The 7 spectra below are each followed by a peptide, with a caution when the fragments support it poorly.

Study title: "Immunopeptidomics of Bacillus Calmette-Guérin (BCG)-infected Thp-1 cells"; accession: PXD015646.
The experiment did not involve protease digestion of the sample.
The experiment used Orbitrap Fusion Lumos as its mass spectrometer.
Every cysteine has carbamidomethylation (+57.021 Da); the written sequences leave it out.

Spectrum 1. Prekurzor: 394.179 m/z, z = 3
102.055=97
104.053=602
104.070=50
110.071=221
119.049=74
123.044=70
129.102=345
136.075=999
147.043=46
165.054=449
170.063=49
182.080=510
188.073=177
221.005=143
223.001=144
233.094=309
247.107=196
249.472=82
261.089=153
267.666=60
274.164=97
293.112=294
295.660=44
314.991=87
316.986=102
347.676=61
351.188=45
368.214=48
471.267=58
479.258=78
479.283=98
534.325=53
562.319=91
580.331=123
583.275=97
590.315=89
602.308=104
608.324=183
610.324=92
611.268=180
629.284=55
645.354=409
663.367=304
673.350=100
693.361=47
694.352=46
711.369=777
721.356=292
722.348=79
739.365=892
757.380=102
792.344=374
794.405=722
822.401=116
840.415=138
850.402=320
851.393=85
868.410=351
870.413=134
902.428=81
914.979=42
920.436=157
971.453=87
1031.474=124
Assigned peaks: 182.080 [y1], 792.344 [y6], 920.436 [y7], 261.089 [b2], 602.308 [b5], 739.365 [b6], 870.413 [b7], 293.112 [y2-H2O], 902.428 [y7-H2O], 1031.474 [y8-H2O], 721.356 [b6-H2O], 722.348 [b6-NH3], 233.094 [a2], 711.369 [a6], 351.188 [GRH internal], 471.267 [EKGR internal], 479.283 [KGRH internal], 102.055 [imm E], 104.053 [imm M], 110.071 [imm H], 136.075 [imm Y]
Top candidate: MEKGRHMEY
Estimated probability: 0.95
Other candidates: none

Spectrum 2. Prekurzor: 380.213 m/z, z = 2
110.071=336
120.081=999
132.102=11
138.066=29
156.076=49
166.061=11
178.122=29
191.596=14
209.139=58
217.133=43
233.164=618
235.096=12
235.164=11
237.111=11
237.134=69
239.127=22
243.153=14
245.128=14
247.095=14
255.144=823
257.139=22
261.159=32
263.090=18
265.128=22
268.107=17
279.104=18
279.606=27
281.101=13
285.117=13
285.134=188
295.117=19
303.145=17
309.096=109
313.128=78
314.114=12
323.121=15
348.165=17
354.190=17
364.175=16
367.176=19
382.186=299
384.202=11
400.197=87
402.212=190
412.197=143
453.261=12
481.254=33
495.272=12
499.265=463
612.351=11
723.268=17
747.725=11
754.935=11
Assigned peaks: none
Top candidate: unassigned

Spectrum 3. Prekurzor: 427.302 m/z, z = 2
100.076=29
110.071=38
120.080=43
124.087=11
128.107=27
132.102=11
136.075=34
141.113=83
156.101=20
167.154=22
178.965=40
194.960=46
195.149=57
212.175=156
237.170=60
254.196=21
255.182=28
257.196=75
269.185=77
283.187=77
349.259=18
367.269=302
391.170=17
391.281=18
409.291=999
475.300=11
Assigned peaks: none
Top candidate: none found

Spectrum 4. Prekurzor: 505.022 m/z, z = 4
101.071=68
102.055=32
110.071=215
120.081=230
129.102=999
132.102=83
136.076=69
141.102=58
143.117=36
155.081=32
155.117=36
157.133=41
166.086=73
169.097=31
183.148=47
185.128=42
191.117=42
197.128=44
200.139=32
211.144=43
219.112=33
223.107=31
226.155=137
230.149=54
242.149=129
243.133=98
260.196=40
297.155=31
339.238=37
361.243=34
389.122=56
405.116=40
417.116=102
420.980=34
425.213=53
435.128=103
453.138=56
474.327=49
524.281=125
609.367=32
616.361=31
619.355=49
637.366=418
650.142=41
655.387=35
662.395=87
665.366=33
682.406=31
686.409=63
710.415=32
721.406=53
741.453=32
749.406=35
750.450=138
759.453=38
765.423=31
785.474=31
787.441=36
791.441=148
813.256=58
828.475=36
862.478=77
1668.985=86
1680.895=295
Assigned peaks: none
Top candidate: no peptide assigned

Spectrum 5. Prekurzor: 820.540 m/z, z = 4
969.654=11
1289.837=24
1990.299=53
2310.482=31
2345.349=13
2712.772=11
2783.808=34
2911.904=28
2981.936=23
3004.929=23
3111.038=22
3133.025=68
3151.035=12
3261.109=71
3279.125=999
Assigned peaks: none
Top candidate: unknown

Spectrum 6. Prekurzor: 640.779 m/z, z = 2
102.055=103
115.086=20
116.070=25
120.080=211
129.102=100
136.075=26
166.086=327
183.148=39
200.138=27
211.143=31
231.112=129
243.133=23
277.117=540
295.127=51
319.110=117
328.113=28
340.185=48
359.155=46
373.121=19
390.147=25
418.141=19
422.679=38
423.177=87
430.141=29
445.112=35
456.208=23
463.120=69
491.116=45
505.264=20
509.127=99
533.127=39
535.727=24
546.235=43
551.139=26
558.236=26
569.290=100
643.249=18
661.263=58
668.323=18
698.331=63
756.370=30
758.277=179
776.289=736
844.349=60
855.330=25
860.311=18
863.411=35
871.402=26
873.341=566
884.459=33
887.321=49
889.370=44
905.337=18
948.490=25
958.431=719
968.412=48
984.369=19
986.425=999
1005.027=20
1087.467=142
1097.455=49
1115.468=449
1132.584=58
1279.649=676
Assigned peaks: none
Top candidate: no peptide assigned

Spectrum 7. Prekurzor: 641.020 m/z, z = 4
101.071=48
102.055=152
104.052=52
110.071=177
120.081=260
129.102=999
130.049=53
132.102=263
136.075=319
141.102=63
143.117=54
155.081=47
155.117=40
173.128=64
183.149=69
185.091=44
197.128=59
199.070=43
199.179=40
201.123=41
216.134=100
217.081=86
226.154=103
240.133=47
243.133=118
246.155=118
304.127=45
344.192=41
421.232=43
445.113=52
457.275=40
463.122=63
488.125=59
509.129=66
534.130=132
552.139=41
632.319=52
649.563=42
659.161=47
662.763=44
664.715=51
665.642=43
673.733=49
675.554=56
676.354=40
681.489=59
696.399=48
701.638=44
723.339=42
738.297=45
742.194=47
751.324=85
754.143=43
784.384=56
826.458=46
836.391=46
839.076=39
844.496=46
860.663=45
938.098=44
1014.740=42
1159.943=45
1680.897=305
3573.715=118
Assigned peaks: none
Top candidate: unassigned